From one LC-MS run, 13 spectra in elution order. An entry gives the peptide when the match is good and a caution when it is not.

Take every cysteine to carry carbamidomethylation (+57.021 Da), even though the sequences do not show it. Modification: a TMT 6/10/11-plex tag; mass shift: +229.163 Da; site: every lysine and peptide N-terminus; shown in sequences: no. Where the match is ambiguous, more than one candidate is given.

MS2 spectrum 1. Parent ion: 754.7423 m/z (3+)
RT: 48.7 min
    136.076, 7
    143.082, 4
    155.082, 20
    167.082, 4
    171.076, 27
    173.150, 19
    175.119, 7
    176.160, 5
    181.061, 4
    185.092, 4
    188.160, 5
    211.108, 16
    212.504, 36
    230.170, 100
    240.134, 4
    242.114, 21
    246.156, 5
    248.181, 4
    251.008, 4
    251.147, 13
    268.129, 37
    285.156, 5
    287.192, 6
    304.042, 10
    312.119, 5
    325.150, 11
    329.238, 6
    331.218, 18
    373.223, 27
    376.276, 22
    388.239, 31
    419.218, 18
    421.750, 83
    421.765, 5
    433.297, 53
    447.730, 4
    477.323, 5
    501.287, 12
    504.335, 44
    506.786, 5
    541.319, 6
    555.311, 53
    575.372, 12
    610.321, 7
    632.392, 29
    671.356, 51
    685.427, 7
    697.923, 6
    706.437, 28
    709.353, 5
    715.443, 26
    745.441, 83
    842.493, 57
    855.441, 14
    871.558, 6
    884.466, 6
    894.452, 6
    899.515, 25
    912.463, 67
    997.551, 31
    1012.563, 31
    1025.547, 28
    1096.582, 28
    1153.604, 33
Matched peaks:
143.082: internal AA
155.082: internal GP
167.082: internal PS-H2O
171.076: internal GP(ox)
185.092: internal PS
211.108: internal PP(ox)
230.170: intact tag
242.114: internal GPS
268.129: internal P(ox)GP
325.150: internal GPP(ox)G
331.218: b1+
373.223: y6++
376.276: y1+
388.239: b2+
421.750: y7++
433.297: y2+
501.287: b3+
504.335: y3+
506.786: y9++
555.311: y10++
575.372: y4+
632.392: y5+
671.356: b5+
745.441: y6+
842.493: y7+
855.441: b7+
884.466: a8+
894.452: b8-H2O+
899.515: y8+
912.463: b8+
997.551: a9+
1012.563: y9+
1025.547: b9+
1096.582: b10+
1153.604: b11+
Proposed peptides: {"TGP(ox)P(ox)GPSGIAGPP(ox)GPP(ox)GAAGK": 0.75, "anything else": 0.25}
Neutral mass: 2261.205 Da

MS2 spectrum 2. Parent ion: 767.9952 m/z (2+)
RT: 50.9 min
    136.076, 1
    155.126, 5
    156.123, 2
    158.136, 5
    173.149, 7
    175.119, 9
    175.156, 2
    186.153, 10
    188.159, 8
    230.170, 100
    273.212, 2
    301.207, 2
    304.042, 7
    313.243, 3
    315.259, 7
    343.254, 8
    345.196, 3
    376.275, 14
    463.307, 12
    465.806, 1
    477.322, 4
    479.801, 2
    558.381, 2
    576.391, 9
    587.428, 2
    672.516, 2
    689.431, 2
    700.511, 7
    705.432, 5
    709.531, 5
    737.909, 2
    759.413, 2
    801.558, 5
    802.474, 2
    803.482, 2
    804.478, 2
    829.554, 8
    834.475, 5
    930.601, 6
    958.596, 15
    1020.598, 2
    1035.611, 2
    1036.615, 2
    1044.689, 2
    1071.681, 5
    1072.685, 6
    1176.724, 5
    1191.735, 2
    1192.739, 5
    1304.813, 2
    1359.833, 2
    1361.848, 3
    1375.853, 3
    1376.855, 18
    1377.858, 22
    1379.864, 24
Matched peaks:
230.170: intact tag
315.259: a1+
343.254: b1+
376.275: y1+
463.307: y2+
479.801: b4++
558.381: y3-H2O+
576.391: y3+
672.516: a2+
700.511: b2+
705.432: y4+
801.558: a3+
829.554: b3+
834.475: y5+
930.601: a4+
958.596: b4+
1071.681: b5+
1072.685: b5+ isotope
1191.735: y6+
1192.739: y6+ isotope
Proposed peptides: {"LKEEISK selected as M+1": 0.99}
Chemical formula: C61[13C]12H127N12[15N]3O19; Protein: Stress-70 protein, mitochondrial (Hspa9, P38647); Neutral mass: 1533.976 Da (M+1 peak)

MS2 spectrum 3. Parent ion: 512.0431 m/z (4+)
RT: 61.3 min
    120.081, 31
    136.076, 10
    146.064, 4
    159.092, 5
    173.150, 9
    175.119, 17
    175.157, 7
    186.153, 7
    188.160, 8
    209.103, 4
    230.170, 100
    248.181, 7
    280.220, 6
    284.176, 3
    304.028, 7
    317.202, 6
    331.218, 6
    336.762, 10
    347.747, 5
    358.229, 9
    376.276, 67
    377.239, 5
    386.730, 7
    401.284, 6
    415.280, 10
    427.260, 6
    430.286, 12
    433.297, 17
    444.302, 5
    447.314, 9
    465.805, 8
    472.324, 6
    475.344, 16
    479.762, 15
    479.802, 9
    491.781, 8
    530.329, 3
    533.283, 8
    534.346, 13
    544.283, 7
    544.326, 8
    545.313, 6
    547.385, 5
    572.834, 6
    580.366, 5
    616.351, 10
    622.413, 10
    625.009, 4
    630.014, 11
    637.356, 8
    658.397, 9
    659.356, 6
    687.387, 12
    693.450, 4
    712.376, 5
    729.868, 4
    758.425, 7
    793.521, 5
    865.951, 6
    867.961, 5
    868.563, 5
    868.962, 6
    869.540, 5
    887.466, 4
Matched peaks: no assignments
Proposed peptides: unknown
Neutral mass: 2044.143 Da

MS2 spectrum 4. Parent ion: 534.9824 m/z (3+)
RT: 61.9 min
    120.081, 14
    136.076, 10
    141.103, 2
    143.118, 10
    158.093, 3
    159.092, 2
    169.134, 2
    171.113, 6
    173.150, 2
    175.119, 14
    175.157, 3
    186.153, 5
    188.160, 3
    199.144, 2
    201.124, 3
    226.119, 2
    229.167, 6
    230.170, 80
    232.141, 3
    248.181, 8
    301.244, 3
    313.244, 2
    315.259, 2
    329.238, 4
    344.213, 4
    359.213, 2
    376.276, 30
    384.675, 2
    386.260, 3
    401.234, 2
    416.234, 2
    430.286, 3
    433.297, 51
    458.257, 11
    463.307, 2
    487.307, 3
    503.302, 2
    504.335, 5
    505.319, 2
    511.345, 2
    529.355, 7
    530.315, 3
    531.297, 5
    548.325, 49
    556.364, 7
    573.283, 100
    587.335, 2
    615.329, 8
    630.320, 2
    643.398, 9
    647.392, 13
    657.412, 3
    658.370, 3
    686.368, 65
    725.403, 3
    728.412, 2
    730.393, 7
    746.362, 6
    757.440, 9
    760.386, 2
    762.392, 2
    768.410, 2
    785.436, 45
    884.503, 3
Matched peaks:
143.118: internal VA-CO
171.113: internal VA
199.144: internal VV
230.170: intact tag
344.213: b1+
376.276: y1+
433.297: y2+
458.257: b2+
530.315: y3-H2O+
531.297: y3-NH3+
548.325: y3+
573.283: b3+
647.392: y4+
658.370: a4+
686.368: b4+
757.440: a5+
768.410: b5-NH3+
785.436: b5+
884.503: b6+
Proposed peptides: {"NNDLVVAVN(deam)GK selected as M+1": 0.90}
Chemical formula: C64[13C]8H122N16[15N]2O22; Protein: Na(+)/H(+) exchange regulatory cofactor NHE-RF3 (Pdzk1, Q9JIL4); Neutral mass: 1601.925 Da (M+1 peak)

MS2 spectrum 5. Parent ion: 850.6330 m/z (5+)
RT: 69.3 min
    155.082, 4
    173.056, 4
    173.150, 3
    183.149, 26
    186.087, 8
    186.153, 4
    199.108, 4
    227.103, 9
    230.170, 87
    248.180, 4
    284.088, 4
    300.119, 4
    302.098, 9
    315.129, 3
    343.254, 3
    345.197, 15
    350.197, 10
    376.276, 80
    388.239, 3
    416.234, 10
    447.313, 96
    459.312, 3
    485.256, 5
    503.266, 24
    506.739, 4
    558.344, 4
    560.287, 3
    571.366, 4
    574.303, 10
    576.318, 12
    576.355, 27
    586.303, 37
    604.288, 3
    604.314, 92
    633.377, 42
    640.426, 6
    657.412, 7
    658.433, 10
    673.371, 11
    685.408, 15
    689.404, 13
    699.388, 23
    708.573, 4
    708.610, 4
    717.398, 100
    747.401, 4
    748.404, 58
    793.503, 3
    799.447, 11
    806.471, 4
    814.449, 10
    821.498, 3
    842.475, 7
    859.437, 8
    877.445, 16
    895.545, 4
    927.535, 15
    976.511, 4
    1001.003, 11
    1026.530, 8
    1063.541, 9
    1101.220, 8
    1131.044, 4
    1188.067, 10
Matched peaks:
173.056: internal N(deam)G
186.087: internal NA
199.108: internal PE-CO
227.103: internal PE
230.170: intact tag
284.088: internal EN(deam)G-H2O
302.098: internal EN(deam)G
315.129: internal ENA
345.197: b1+
376.276: y1+
388.239: a2+
416.234: b2+
447.313: y2+
459.312: internal TK
485.256: b3-H2O+
503.266: b3+
558.344: y3-H2O+
576.318: a4+
576.355: y3+
586.303: b4-H2O+
604.314: b4+
633.377: y4+
685.408: internal PETK
689.404: a5+
699.388: b5-H2O+
717.398: b5+
748.404: y5+
806.471: b11++
814.449: b6+
859.437: y6-H2O+
877.445: y6+
895.545: internal PIPETK
927.535: b7+
976.511: b20+++
1101.220: b23+++
Proposed peptides: {"DASTIPIPETKPEDVKDECNMENAEN(deam)GEAK": 0.90}
Chemical formula: C168[13C]16H298N40[15N]4O65S2; Protein: High mobility group nucleosome-binding domain-containing protein 5 (Hmgn5, Q9JL35); Neutral mass: 4248.129 Da

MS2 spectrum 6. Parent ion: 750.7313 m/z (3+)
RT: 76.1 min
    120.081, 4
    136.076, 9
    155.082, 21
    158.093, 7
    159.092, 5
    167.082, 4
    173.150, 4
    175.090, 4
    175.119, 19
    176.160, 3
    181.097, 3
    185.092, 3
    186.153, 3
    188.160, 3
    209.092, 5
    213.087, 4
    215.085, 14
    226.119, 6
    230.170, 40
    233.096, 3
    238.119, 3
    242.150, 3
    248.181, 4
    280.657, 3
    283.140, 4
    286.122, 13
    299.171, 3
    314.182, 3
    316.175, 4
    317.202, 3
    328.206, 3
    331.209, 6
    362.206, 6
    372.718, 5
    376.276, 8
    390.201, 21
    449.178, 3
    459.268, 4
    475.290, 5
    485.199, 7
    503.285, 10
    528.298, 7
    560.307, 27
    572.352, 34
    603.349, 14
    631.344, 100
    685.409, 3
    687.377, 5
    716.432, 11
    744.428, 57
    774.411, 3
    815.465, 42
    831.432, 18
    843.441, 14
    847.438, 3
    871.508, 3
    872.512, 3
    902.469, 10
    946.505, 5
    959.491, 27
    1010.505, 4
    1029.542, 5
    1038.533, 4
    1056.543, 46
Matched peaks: no assignments
Proposed peptides: not identified
Neutral mass: 2249.172 Da

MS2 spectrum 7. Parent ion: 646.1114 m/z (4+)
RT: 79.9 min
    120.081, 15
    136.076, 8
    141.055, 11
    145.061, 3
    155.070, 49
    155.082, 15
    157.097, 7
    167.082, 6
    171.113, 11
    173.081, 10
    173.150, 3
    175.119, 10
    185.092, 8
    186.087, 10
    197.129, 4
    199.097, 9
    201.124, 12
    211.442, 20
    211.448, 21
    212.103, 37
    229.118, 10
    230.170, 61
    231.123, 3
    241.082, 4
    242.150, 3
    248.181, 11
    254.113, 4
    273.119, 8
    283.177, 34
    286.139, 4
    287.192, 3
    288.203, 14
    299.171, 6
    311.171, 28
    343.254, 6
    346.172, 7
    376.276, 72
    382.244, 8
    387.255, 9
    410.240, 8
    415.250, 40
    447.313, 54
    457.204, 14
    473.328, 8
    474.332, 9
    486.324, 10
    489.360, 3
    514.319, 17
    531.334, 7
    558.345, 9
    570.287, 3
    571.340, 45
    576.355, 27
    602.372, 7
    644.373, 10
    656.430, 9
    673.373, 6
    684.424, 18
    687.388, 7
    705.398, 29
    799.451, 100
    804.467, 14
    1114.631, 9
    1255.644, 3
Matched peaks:
145.061: internal SG
155.082: internal PG
157.097: internal VG
167.082: internal PS-H2O
171.113: internal GL
185.092: internal PS
186.087: internal GQ
197.129: internal VP
201.124: internal LD-CO
212.103: internal PGG
229.118: internal LD
230.170: intact tag
242.150: internal QL
273.119: internal SGQ
286.139: internal GLD
287.192: b1+
299.171: internal GQL
311.171: internal VPGG
376.276: y1+
387.255: a2+
410.240: internal PGGVV
415.250: b2+
447.313: y2+
457.204: internal PSSGQ
486.324: a3+
514.319: b3+
558.345: y3-H2O+
570.287: internal PSSGQL
571.340: b4+
576.355: y3+
656.430: a5+
684.424: b5+
687.388: y4-H2O+
705.398: y4+
799.451: b6+
804.467: y5+
1114.631: y9+
1255.644: b11+
Proposed peptides: {"GQVGLDPSSGQLVPGGVVEEAK": 0.99}
Chemical formula: C107[13C]8H191N27[15N]2O37; Protein: 2-iminobutanoate/2-iminopropanoate deaminase (Rida, P52760); Neutral mass: 2580.416 Da; Termini: one end was not made by the enzyme

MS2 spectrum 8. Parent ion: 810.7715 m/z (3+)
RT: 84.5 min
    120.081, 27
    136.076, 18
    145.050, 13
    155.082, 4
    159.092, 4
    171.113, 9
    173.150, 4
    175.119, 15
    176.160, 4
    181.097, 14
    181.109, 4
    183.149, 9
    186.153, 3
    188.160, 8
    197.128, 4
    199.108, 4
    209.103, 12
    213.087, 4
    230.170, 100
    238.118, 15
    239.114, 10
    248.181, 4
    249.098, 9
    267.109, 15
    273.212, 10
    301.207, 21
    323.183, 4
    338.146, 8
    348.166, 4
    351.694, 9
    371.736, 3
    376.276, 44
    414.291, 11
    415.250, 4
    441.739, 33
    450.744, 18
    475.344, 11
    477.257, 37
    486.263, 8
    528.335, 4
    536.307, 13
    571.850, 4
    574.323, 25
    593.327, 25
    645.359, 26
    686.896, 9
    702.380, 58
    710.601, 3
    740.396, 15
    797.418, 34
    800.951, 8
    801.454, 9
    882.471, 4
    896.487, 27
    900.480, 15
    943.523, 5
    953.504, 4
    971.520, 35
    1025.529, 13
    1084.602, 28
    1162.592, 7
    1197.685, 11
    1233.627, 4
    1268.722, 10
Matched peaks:
120.081: imm. F
155.082: internal GP
171.113: internal PT-CO
181.097: internal PT-H2O
181.109: internal AH-CO
199.108: internal PT
209.103: internal AH
230.170: intact tag
239.114: internal HE-CO
249.098: internal HE-H2O
267.109: internal HE
273.212: a1+
301.207: b1+
338.146: internal AHE
376.276: y1+
414.291: b2+
536.307: y2+
574.323: b3+
593.327: y3+
645.359: b4+
702.380: b5+
740.396: y4+
797.418: y5+
882.471: b7-H2O+
896.487: y6+
900.480: b7+
943.523: a8+
953.504: b8-H2O+
971.520: b8+
1025.529: y7+
1084.602: b9+
1162.592: y8+
1197.685: b10+
1233.627: y9+
1268.722: b11+
Proposed peptides: {"AICAGPTALLAHEVGFGCK": 0.99}
Chemical formula: C102[13C]8H178N26[15N]2O29S2; Protein: Parkinson disease protein 7 homolog (Park7, Q99LX0); Neutral mass: 2429.293 Da; Termini: one end was not made by the enzyme

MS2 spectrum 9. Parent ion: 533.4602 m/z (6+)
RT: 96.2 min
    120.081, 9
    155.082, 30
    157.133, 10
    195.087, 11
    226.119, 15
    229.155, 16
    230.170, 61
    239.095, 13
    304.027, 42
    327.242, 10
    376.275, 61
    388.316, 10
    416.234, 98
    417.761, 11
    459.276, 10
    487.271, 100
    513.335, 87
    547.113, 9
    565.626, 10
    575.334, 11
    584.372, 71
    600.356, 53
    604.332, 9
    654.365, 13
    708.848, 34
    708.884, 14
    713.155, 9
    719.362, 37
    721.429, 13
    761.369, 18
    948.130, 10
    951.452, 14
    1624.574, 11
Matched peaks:
155.082: internal PG
195.087: internal GH
226.119: internal PGA
230.170: intact tag
376.275: y1+
416.234: b2+
417.761: y5++
459.276: a3+
487.271: b3+
513.335: y2+
575.334: y8++
584.372: y3+
600.356: b4+
604.332: b11++
654.365: y10++
719.362: b13++
721.429: y4+
Proposed peptides: {"ADALASAAGHLDDLPGALSALSDLHAHK": 0.90}
Chemical formula: C134[13C]8H229N37[15N]2O44; Neutral mass: 3194.718 Da; Termini: one end was not made by the enzyme

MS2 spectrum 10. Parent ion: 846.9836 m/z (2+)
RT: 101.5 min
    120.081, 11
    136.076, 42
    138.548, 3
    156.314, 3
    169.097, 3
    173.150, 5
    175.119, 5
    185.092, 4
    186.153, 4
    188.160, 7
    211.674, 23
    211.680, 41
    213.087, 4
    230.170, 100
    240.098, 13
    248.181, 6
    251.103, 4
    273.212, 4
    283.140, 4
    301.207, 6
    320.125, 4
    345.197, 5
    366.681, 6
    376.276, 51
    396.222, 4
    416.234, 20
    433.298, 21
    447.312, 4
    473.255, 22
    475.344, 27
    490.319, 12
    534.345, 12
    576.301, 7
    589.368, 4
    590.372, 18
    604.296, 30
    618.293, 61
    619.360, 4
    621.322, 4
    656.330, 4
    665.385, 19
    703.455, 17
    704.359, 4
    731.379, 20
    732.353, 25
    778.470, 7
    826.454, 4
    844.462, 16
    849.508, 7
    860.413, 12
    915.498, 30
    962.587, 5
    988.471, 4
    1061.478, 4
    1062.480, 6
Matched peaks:
230.170: intact tag
273.212: a1+
301.207: b1+
376.276: y1+
416.234: b2+
433.298: y2+
534.345: y3+
618.293: b4+
665.385: y4+
731.379: b5+
778.470: y5+
826.454: b6-H2O+
844.462: b6+
849.508: y6+
915.498: b7+
962.587: y7+
Proposed peptides: {"ADSDLLALMTGK": 0.99}
Chemical formula: C68[13C]8H131N15[15N]2O23S; Protein: Sterol carrier protein 2 (Scp2, P32020); Neutral mass: 1691.953 Da; Termini: one end was not made by the enzyme

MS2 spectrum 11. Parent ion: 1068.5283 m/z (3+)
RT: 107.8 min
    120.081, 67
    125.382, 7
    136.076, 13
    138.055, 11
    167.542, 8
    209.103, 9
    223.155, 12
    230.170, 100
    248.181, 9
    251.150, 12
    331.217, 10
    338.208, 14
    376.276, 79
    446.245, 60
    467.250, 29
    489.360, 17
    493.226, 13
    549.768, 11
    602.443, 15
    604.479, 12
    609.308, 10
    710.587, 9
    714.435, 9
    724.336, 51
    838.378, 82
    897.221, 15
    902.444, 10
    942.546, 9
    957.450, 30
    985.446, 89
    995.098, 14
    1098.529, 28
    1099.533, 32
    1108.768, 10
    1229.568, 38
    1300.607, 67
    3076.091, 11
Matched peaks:
120.081: imm. F
136.076: imm. Y
209.103: internal AH
223.155: internal HL-CO
230.170: intact tag
251.150: internal HL
331.217: b1+
446.245: b2+
609.308: b3+
714.435: internal INEK
724.336: b4+
838.378: b5+
957.450: a6+
985.446: b6+
1098.529: b7+
1099.533: b7+ isotope
1229.568: b8+
1300.607: b9+
Proposed peptides: {"TDYDNFLMAHLINEKDGETFQLM": 0.90}
Chemical formula: C137[13C]8H221N31[15N]2O44S2; Neutral mass: 3202.563 Da; Termini: one end was not made by the enzyme

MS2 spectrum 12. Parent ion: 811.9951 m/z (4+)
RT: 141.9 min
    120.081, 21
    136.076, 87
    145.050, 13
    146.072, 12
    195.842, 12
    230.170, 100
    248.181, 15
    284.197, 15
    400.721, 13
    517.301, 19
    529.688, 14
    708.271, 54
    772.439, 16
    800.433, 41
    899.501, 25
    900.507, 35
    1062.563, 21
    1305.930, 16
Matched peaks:
120.081: imm. F
136.076: imm. Y
230.170: intact tag
284.197: internal LVA
517.301: b3+
772.439: a5+
800.433: b5+
899.501: b6+
900.507: b6+ isotope
1062.563: b7+
Proposed peptides: {"MVGPWVYLVAAVLLIGLILFLTRSRGR selected as M+2": 0.60, "anything else": 0.40}
Neutral mass: 3243.951 Da (M+2 peak)

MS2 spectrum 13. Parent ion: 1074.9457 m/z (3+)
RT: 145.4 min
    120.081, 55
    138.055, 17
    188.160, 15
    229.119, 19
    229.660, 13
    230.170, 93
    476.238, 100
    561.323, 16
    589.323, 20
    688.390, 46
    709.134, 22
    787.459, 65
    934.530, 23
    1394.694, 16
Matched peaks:
120.081: imm. F
229.119: internal DL
230.170: intact tag
476.238: b2+
561.323: a3+
589.323: b3+
688.390: b4+
787.459: b5+
934.530: b6+
Proposed peptides: {"MDLVVFLALTLSCLILLSLWRQSSGR selected as M+2": 0.60, "anything else": 0.40}
Neutral mass: 3221.815 Da (M+2 peak)

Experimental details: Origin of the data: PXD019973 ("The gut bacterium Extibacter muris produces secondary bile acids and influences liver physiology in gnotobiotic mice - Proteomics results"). Organism of origin: Mus musculus. Conditions of this sample: material: liver. Protein digestion was performed with trypsin. Spectra were acquired on Q Exactive HF.